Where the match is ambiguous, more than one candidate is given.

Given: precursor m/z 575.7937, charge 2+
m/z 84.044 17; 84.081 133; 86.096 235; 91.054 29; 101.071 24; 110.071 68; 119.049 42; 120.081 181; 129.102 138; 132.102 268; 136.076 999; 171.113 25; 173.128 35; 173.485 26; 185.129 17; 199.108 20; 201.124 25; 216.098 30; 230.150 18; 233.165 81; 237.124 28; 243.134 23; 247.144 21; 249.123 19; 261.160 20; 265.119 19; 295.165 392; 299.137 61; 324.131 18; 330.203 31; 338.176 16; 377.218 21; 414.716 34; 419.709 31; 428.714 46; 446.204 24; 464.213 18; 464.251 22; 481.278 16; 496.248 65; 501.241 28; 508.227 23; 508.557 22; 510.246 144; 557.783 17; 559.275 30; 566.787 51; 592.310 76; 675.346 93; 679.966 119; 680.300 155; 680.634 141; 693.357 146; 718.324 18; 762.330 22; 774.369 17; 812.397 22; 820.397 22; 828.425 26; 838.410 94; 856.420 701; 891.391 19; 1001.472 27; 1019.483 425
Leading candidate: KTFSQTYYL
ID confidence: confident, 99%
Mods: none; Chemical formula: C55H79N11O16; Share of listed intensity explained: 76%; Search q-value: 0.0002; Organism: Homo sapiens; Observed mass: 1149.573 Da; Stretches of unproven order: K1-T2
Peak annotations:
| m/z | ion |
|---|---|
| 84.044 | imm. Q-NH3 |
| 84.081 | imm. K-NH3 |
| 86.096 | imm. L/I |
| 101.071 | imm. Q |
| 120.081 | imm. F |
| 132.102 | y_1+ |
| 136.076 | imm. Y |
| 216.098 | SQ internal |
| 230.150 | b_2+ |
| 237.124 | TY-CO internal |
| 249.123 | TF internal |
| 265.119 | TY internal |
| 295.165 | y_2+ |
| 338.176 | b_6-H2O++ |
| 377.218 | b_3+ |
| 419.709 | b_7-H2O++ |
| 428.714 | b_7++ |
| 464.213 | TFSQ internal |
| 464.251 | b_4+ |
| 501.241 | b_8-H2O++ |
| 510.246 | b_8++ |
| 559.275 | y_4+ |
| 566.787 | prec-H2O++ |
| 592.310 | b_5+ |
| 675.346 | b_6-H2O+ |
| 693.357 | b_6+ |
| 774.369 | y_6+ |
| 828.425 | a_7+ |
| 838.410 | b_7-H2O+ |
| 856.420 | b_7+ |
| 1001.472 | b_8-H2O+ |
| 1019.483 | b_8+ |

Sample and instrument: Taxonomy: Homo sapiens. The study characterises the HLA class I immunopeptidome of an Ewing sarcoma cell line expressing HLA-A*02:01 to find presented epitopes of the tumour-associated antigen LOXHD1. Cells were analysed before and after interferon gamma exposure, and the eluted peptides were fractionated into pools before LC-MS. The sample: run type: fraction series; strain: SK-N-MC expressing HLA-A*02:01; material: cells; health: Ewing sarcoma; treatment: interferon gamma; dose: 100 IU/mL; time: 24 h; extract: HLA class I peptides (bb7.2 immunoprecipitation); fraction: 1. Protease digestion: not performed. Instrument = Orbitrap Fusion; fragmentation = HCD.